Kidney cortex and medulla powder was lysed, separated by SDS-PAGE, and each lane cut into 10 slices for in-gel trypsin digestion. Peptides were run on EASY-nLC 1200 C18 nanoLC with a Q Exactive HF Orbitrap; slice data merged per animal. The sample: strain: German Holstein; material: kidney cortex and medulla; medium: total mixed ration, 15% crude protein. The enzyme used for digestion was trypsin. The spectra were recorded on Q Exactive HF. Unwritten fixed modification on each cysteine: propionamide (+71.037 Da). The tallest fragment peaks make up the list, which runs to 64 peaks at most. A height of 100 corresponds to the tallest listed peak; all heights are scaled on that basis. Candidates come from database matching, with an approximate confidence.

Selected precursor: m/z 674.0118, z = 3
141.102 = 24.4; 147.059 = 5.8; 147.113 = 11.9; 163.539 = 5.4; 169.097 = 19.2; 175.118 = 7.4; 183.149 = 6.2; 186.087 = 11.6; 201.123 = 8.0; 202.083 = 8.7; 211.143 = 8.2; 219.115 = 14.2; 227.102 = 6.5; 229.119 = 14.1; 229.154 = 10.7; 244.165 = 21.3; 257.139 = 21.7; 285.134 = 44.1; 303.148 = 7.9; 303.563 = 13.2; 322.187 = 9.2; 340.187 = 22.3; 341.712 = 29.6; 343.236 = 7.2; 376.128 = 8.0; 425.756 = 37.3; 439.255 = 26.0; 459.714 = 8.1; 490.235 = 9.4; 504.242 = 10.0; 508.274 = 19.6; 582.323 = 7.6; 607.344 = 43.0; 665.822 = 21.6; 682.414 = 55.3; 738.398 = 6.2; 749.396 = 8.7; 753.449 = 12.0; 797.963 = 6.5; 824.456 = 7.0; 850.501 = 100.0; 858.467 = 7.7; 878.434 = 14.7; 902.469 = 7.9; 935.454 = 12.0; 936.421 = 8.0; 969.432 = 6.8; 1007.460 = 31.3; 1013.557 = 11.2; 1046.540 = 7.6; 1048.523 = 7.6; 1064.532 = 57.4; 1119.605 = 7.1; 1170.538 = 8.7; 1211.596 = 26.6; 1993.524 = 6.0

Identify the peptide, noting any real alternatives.
SNCKPSTFAYPAPLEVPK
Posterior probability: 99%
Not ruled out: none

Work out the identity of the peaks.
[(141.102, "internal-PA-CO"), (147.113, "y(1)"), (169.097, "internal-PA"), (183.149, "internal-PL-CO"), (201.123, "internal-EV-CO"), (202.083, "b(2)"), (211.143, "internal-PL"), (229.119, "internal-EV"), (244.165, "y(2)"), (303.148, "internal-CK"), (340.187, "internal-PLE"), (341.712, "y(6)^2"), (343.236, "y(3)"), (376.128, "b(3)"), (425.756, "y(8)^2"), (439.255, "internal-PLEV"), (459.714, "b(8)-H2O^2"), (504.242, "b(9)^2"), (508.274, "internal-PAPLE"), (607.344, "internal-PAPLEV"), (682.414, "y(6)"), (753.449, "y(7)"), (850.501, "y(8)"), (936.421, "b(8)"), (1007.460, "b(9)"), (1013.557, "y(9)"), (1170.538, "b(10)")]

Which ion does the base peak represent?
The peak at m/z 850.501 is assigned to y(8), which represents the last 8 residues (PAPLEVPK), charge 1+.

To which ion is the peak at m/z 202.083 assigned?
Ion b(2) is the peak at m/z 202.083: the first 2 residues (SN), charge 1+.